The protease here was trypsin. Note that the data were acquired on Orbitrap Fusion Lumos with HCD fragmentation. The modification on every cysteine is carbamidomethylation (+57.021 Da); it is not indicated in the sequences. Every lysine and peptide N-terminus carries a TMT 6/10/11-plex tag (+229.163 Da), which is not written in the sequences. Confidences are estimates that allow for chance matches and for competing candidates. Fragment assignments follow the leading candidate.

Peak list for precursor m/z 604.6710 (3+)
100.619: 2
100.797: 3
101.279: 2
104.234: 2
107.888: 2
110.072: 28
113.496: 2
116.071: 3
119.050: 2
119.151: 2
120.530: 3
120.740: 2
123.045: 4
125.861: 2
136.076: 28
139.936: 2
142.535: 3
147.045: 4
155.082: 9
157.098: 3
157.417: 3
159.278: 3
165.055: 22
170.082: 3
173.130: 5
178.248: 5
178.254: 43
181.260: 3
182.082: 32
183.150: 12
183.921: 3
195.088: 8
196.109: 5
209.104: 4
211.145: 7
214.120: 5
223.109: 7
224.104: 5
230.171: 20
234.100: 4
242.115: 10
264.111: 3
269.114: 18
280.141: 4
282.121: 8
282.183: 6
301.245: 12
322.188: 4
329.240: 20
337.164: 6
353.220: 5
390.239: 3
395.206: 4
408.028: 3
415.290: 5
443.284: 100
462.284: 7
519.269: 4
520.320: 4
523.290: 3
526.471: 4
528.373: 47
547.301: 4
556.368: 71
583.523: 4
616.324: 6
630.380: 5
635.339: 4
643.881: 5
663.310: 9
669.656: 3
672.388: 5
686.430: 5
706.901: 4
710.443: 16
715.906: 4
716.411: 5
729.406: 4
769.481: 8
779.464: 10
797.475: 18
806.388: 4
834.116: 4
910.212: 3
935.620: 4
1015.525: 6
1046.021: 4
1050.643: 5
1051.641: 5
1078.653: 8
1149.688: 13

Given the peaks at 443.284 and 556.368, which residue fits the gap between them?
The step is 113.084; leucine or isoleucine (L/I) has residue mass 113.084 and matches it.

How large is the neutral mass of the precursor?
Result 1810.991 Da; calc: (m/z − 1.00728) × 3.

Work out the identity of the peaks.
y1 +Y	182.082
y2 +S	269.114
y6	663.310
y10	1015.525
b1 +V	329.240
b2 +N	443.284
b3 +I	556.368
b5 +PG	710.443
b6 +S	797.475
b9 +PLA	1078.653
b10 +A	1149.688
b11++ +H	643.881
b12++ +G	672.388
b13++ +S	715.906
b6-H2O	779.464
b13-H2O++	706.901
a1	301.245
a2	415.290
a3	528.373
a6	769.481
internal PG	155.082
internal IP-CO	183.150
internal HG	195.088
internal AH	209.104
internal IP	211.145
internal PGS-H2O	224.104
internal PGS	242.115
internal HGS-H2O	264.111
internal AAH	280.141
internal HGS	282.121
internal PLA	282.183
internal AAHG	337.164
internal PLAA	353.220
internal HGSL	395.206
internal PGSPLA	523.290
internal PLAAHG	547.301
H immonium	110.072
Y immonium	136.076
whole tag	230.171
b13++ iso1	716.411

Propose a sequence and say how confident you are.
1) VNIPGSPLAAHGSLSY - near certain, 99%

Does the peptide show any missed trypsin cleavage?
The peptide contains none.